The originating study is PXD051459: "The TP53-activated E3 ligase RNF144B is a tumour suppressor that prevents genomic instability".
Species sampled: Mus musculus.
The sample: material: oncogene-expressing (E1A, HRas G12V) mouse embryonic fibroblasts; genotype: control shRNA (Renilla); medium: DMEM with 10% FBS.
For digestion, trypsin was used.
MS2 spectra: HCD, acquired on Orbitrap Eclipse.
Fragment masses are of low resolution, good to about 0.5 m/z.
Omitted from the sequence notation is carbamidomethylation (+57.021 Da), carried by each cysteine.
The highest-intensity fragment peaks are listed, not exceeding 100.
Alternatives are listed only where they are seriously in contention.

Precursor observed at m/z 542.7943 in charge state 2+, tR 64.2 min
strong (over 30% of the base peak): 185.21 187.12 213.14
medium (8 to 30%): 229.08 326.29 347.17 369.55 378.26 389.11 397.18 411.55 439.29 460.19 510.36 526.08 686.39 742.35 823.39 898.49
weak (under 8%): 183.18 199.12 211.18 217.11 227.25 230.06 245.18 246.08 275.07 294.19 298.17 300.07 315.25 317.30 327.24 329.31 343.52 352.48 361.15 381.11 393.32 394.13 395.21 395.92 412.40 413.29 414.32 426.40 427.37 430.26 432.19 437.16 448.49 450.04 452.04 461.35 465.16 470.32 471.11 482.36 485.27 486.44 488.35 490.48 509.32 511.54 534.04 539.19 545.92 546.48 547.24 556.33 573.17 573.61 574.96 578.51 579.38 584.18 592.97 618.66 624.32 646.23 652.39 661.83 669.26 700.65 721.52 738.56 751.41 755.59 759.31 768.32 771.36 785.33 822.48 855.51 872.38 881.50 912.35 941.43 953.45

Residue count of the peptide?
It contains 10 residues.

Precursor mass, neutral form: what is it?
It is 1083.574 Da, since (m/z − 1.00728) × 2 gives that value.

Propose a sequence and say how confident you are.
LVILANNCPA
Reliability: 99%

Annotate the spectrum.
[(187.12, "y2"), (347.17, "y3"), (646.23, "y6"), (759.31, "y7"), (872.38, "y8"), (213.14, "b2"), (326.29, "b3"), (439.29, "b4"), (510.36, "b5"), (624.32, "b6"), (738.56, "b7"), (898.49, "b8"), (742.35, "y7-NH3"), (881.50, "b8-NH3"), (185.21, "a2")]

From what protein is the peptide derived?
Large ribosomal subunit protein eL30 (Rpl30, P62889), residues 45 to 54.

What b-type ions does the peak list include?
b2, b3, b4, b5, b6, b7 and b8.

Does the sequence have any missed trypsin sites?
Missed cleavages: none.

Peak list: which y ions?
y2, y3, y6, y7 and y8.